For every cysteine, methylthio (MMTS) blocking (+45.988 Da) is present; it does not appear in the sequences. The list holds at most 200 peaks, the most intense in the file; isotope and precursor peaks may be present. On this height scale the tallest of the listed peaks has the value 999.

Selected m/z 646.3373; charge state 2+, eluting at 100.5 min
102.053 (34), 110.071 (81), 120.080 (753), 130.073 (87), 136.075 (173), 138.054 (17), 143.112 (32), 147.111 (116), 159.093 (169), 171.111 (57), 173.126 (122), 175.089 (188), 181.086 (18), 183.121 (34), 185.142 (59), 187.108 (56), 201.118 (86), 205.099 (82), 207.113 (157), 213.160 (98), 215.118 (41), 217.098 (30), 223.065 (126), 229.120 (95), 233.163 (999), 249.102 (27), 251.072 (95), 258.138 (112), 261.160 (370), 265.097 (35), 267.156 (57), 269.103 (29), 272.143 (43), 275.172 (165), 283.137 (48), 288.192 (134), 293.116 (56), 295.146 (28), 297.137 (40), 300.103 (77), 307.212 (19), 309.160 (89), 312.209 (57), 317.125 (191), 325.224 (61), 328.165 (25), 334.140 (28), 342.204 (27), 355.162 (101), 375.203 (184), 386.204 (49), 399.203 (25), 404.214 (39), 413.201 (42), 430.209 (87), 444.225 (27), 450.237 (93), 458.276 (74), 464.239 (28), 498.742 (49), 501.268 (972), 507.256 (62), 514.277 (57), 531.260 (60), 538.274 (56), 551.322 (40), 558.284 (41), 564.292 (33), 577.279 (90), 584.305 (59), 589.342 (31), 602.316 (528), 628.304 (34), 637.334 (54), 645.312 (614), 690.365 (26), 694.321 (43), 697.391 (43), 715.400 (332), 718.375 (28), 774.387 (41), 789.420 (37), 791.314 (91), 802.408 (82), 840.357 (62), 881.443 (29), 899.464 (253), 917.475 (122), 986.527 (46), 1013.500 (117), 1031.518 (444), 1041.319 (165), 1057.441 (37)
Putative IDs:
1. FLNW[Oxidation]LTPEQK (good)
Mods: oxidation on W4 | Theoretical neutral mass: 1290.6608 Da | Backbone bonds with an ion: 8 of 9 | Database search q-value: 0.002 | From protein: F-BAR domain-containing protein (HPBE_LOCUS9834, A0A3P7ZEG5) | Position in protein: 425-434
Peak assignments:
mz,ion
147.111,y1
275.172,y2
404.214,y3
501.268,y4
602.316,y5
715.400,y6
917.475,y7
1031.518,y8
261.160,b2
375.203,b3
577.279,b4
690.365,b5
386.204,y3-H2O
584.305,y5-H2O
697.391,y6-H2O
899.464,y7-H2O
450.237,y7-H2O(2+)
1013.500,y8-H2O
507.256,y8-H2O(2+)
564.292,y9-NH3(2+)
774.387,b6-NH3
233.163,a2
637.334,p-H2O(2+)
317.125,NW[Oxidation] internal
355.162,PEQ internal
430.209,LNW[Oxidation] internal
531.260,NW[Oxidation]LT internal
120.080,Imm-F
159.093,Imm-W

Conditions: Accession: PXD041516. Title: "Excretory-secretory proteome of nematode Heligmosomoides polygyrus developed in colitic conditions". In terms of species, the sample is from Heligmosomoides polygyrus bakeri. Conditions of this sample: material: excretory-secretory products; time: L4 stage (6 days post infection). Peptides were produced with trypsin as the protease. Instrument of acquisition: LTQ Orbitrap Elite.